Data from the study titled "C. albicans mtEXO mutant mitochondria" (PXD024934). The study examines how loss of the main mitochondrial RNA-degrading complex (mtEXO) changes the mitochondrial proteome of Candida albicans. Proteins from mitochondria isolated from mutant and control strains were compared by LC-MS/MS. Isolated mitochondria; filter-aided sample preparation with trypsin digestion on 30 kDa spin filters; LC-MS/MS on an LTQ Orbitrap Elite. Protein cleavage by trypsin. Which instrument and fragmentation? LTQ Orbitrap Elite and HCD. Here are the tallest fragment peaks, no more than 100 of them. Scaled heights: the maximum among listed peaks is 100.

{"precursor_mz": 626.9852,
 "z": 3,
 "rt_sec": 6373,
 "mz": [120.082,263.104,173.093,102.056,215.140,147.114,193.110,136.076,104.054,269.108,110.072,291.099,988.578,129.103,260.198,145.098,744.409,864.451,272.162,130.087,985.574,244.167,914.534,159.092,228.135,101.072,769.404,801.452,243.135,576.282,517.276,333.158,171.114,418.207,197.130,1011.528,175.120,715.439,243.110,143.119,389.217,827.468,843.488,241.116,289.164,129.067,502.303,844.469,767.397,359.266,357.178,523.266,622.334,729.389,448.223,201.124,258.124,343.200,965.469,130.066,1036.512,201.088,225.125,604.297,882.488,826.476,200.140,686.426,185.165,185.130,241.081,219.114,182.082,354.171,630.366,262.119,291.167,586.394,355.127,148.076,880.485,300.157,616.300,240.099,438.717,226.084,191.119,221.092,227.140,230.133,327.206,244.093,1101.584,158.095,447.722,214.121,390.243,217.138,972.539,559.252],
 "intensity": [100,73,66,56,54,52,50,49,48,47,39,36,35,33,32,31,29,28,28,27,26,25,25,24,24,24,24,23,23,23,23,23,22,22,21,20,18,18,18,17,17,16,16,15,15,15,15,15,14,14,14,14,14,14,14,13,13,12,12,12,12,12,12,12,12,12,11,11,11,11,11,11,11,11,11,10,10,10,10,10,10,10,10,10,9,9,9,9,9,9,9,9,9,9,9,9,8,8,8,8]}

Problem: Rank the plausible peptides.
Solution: YGLNQMAEEQENLVLK
Conf.: very high

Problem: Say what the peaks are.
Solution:
immonium E 102.056
y1+ 147.114
immonium Y 136.076
immonium M 104.054
y1-H2O+ 129.103
y2+ 260.198
y1-NH3+ 130.087
immonium Q 101.072
b5+ 576.282
y6+ 715.439
y3+ 359.266
b4+ 448.223
y7-NH3+ 826.476
y5+ 586.394
b2+ 221.092
y9+ 1101.584
y8+ 972.539
b5-NH3+ 559.252

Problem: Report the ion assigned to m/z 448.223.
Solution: The ion b4+ gives the peak at m/z 448.223; it corresponds to the first 4 residues (YGLN), charge 1+.